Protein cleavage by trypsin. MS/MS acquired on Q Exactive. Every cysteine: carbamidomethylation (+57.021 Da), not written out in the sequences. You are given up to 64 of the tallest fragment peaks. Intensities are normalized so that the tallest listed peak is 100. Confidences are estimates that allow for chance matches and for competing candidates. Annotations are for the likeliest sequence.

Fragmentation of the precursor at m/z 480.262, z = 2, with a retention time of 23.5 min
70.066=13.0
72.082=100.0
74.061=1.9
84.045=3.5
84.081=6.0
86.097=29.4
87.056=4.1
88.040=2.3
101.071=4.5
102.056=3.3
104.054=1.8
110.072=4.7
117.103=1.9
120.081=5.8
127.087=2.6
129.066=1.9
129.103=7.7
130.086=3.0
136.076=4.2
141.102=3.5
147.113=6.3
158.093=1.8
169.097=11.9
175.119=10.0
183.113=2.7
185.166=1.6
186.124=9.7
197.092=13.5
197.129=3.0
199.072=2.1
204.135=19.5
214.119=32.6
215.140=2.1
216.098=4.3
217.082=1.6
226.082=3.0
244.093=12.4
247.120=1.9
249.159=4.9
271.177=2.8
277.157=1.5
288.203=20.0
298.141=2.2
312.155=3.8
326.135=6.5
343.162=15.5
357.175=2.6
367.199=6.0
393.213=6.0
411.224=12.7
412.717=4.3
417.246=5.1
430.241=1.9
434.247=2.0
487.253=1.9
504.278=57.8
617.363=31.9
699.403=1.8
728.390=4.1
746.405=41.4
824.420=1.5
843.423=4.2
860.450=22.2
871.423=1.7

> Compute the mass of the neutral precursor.
958.509 Da, which is the difference m/z − 1.00728 multiplied by 2.

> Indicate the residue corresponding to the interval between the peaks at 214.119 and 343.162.
A difference of 129.043 is observed; it matches glutamate (E), residue mass 129.043.

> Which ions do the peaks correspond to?
y1: 175.119
y2: 288.203
y3: 417.246
y4: 504.278
y5: 617.363
y6: 746.405
y7: 860.450
b2: 214.119
b3: 343.162
y1-17: 158.093
y2-17: 271.177
y4-17: 487.253
y6-18: 728.390
y7-17: 843.423
b2-17: 197.092
b3-17: 326.135
a2: 186.124
int. SE-18: 199.072
int. NE-28: 216.098
int. SE: 217.082
int. NE-18: 226.082
int. NE: 244.093
int. NEI: 357.175
Imm-V: 72.082
Imm-E-18: 84.045
Imm-L/I: 86.097
Imm-N: 87.056
Imm-E: 102.056

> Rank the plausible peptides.
VNEISELR
Estimated probability: 99%

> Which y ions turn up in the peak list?
y1, y2, y3, y4, y5, y6 and y7.

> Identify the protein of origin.
D-alanine--D-alanine ligase (ddl, Q7N149), residues 157 to 164.

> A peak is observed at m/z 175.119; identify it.
The ion y1 gives the peak at m/z 175.119; it corresponds to the last residue (R), charge 1+.